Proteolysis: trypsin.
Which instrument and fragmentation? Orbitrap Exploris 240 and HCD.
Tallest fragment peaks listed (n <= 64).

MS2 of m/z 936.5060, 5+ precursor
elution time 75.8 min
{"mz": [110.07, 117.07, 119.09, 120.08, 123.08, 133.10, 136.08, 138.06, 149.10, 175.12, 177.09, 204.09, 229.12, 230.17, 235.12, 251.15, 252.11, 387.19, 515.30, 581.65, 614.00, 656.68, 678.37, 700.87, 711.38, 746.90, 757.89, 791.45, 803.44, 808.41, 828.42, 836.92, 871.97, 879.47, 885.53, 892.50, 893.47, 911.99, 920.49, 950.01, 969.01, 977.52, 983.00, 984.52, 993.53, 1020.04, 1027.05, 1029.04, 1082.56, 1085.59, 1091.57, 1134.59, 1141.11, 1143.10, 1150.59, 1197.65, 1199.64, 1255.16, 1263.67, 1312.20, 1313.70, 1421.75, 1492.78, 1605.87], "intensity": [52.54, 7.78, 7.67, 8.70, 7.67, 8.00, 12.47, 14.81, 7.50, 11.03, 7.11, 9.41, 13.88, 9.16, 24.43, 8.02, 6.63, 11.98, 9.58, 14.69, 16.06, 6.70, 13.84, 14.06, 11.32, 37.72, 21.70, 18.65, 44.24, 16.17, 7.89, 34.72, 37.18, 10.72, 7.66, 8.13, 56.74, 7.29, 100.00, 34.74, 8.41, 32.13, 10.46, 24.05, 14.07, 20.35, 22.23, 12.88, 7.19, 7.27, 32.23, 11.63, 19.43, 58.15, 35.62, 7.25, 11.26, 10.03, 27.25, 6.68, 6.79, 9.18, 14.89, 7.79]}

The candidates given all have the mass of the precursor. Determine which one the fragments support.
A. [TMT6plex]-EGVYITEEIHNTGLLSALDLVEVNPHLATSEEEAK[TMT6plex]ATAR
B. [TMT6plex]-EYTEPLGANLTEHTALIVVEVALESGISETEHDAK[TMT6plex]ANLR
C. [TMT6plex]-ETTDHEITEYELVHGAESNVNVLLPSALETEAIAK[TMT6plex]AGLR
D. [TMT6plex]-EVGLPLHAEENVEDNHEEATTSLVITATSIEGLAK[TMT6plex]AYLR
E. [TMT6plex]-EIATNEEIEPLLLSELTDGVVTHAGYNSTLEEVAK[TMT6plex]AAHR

A. b and y ions with a match: 35 for A, 7 for B, 2 for C, 2 for D and 3 for E.

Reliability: near certain, 99%
Fragment matches: 175.12 y1 | 1421.75 y11 | 711.38 y11++ | 1492.78 y12 | 746.90 y12++ | 1605.87 y13 | 803.44 y13++ | 871.97 y14++ | 581.65 y14+++ | 920.49 y15++ | 614.00 y15+++ | 977.52 y16++ | 1027.05 y17++ | 1091.57 y18++ | 1141.11 y19++ | 1197.65 y20++ | 1255.16 y21++ | 515.30 b3 | 678.37 b4 | 791.45 b5 | 892.50 b6 | 1150.59 b8 | 1263.67 b9 | 700.87 b10++ | 757.89 b11++ | 808.41 b12++ | 836.92 b13++ | 893.47 b14++ | 950.01 b15++ | 993.53 b16++ | 1029.04 b17++ | 1085.59 b18++ | 1143.10 b19++ | 1199.64 b20++ | 1313.70 b22++ | 911.99 y15-NH3++ | 969.01 y16-NH3++ | 1082.56 y18-H2O++ | 828.42 b13-NH3++ | 984.52 b16-H2O++ | 1020.04 b17-H2O++ | 1134.59 b19-NH3++ | 229.12 internal LD | 235.12 internal PH | 251.15 internal IH | 252.11 internal HN | 387.19 internal SALD | 110.07 immonium H | 136.08 immonium Y | 230.17 whole tag